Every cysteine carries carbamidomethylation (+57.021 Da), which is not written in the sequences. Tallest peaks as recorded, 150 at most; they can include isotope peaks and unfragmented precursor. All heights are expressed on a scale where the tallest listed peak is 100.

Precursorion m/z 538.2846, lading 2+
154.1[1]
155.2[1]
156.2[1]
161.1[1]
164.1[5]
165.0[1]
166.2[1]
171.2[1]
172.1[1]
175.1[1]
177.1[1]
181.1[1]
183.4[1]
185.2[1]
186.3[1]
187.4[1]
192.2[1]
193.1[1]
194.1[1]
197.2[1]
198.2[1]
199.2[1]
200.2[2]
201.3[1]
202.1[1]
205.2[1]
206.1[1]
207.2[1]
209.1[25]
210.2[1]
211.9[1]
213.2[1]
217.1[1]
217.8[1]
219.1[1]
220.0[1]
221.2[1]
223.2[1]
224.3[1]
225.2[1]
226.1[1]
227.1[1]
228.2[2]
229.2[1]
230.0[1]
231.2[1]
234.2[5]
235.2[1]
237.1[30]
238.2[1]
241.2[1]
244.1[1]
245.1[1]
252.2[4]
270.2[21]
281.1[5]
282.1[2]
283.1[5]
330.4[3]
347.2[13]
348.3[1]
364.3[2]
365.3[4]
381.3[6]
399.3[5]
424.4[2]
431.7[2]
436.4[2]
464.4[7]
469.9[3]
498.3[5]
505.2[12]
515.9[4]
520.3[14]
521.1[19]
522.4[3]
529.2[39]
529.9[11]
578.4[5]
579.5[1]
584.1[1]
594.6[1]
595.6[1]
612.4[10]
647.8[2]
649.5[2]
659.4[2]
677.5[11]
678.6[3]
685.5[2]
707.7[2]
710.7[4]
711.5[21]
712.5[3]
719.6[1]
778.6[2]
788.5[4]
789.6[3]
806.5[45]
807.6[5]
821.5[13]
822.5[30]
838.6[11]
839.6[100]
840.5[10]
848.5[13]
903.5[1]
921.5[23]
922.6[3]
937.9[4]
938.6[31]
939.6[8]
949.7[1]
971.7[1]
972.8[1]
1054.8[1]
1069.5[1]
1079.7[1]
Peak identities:
a2 209.1
b2 237.1
y2-H2O 252.2
y2 270.2
b3-H2O 347.2
b3 365.3
y3-H2O 381.3
y3 399.3
a4 436.4
b4 464.4
y8²⁺ 469.9
y4 498.3
precursor-H2O²⁺ 529.2
b5 578.4
b5+i 579.5
y5 612.4
a6 649.5
b6 677.5
b6+i 678.6
y6 711.5
y6+i 712.5
a7 778.6
b7-H2O 788.5
b7 806.5
b7+i 807.6
y7-H2O 821.5
y7-NH3 822.5
y7 839.6
y7+i 840.5
b8 921.5
b8+i 922.6
y8 938.6
y8+i 939.6
Peptide call: HVQVNVEDK[Label:13C(6)15N(2)] 0.99
PTMs: a heavy SILAC label on K9 | Chemical formula: C39[13C]6H74N12[15N]2O16 | Precursor error: -0.3 ppm | Share of listed intensity explained: 74% | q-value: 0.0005 | Observed mass: 1074.555 Da | Stretches of unproven order: none

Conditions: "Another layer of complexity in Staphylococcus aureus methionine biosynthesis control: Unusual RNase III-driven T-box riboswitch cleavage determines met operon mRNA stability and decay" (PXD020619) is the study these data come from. Sample source (organism): Staphylococcus aureus subsp. aureus str. Newman. The sample: strain: Newman; material: cells; medium: chemically defined medium without methionine; treatment: methionine addition after methionine deprivation; dose: 10 mM methionine. The digesting enzyme was trypsin. Fragments were measured at unit resolution, so match them within 0.5 m/z.